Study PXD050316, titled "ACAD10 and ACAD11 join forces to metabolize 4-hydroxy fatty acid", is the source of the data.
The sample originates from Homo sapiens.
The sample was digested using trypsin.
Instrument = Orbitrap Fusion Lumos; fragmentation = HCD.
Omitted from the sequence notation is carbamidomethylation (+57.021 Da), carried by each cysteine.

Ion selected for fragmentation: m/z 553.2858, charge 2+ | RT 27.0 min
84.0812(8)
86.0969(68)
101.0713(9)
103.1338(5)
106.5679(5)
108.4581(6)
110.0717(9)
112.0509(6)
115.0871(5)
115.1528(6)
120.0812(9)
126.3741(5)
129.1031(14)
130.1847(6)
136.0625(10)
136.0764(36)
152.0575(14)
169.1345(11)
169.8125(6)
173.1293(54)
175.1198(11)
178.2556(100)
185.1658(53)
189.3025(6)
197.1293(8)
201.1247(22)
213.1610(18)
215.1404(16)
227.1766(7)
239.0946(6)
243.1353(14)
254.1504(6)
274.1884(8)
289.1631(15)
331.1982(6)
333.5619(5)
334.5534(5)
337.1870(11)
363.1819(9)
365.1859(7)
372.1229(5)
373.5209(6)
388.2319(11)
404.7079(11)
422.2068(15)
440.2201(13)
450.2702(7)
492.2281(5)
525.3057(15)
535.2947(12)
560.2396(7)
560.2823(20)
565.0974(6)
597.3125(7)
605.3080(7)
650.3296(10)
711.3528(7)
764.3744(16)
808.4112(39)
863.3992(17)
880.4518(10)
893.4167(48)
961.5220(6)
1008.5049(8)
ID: LVENDFVGGR - 0.99
Calculated mass: 1104.5564 Da
Bonds covered: 6 of 9
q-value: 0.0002
Protein's organism: Homo sapiens
Observed mass: 1104.557 Da
Cleavage: one end was not made by the enzyme
Fragment annotation:
86.10 → imm(L/I)
120.08 → imm(F)
175.12 → y1
185.17 → a2
213.16 → b2
289.16 → y3
388.23 → y4
650.33 → y6
764.37 → y7
893.42 → y8